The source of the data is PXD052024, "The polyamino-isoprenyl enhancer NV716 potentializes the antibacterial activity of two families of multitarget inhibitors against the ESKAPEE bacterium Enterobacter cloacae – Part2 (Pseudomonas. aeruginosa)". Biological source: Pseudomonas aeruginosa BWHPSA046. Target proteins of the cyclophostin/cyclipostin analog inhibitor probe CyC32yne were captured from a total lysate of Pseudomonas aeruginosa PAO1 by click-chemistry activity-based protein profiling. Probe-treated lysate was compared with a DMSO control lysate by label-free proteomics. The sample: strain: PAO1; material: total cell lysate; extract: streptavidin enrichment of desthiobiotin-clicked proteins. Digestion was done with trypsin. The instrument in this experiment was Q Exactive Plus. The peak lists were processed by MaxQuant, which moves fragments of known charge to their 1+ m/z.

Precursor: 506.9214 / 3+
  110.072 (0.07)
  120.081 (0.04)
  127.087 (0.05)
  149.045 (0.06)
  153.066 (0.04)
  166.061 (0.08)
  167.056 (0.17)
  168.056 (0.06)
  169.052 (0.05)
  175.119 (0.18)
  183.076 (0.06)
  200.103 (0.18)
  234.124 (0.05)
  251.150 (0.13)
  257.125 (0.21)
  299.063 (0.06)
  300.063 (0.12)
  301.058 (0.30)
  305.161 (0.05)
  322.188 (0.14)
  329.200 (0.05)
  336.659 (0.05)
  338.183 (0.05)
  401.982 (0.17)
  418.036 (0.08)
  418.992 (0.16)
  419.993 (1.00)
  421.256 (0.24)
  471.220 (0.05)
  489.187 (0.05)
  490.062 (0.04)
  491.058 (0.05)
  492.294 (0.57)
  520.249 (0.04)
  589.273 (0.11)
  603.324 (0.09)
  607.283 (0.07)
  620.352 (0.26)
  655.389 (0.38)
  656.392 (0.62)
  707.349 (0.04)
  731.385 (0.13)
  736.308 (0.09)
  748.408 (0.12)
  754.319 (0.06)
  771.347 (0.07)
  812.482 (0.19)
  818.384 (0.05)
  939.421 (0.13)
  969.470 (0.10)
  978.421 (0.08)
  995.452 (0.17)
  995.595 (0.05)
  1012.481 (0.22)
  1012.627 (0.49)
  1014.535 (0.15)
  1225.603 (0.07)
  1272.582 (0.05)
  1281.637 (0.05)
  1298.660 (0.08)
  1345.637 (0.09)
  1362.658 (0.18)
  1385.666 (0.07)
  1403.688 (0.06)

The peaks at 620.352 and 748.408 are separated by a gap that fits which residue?
Gap of 128.056 observed, consistent with residue mass 128.059 for glutamine (Q).

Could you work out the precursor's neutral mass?
(m/z − 1.00728) × 3 = 1517.742 Da.

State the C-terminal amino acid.
R (arginine).

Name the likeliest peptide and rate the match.
IHDK[+43.0058]SM[+15.9949]QQAVFR, highly likely, 90%

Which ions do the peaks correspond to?
110.072 imm(H); 120.081 imm(F); 175.119 y1+; 251.150 b2+; 305.161 y2-NH3+; 322.188 y2+; 338.183 a3+; 421.256 y3+; 492.294 y4+; 520.249 b4-NH3+; 603.324 y5-NH3+; 607.283 b5-NH3+; 620.352 y5+; 707.349 b6-CH4SO+; 731.385 y6-NH3+; 748.408 y6+; 754.319 b6-NH3+; 771.347 b6+

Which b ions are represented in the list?
b2 and b6.

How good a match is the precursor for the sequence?
m/z (calc) = 506.9209; error = +1.0 ppm.

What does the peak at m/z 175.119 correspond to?
Peak at m/z 175.119, assigned y1+: the last residue (R), charge 1+.

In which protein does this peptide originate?
Aspartate--tRNA(Asp/Asn) ligase (aspS, Q51422), residues 491 to 502.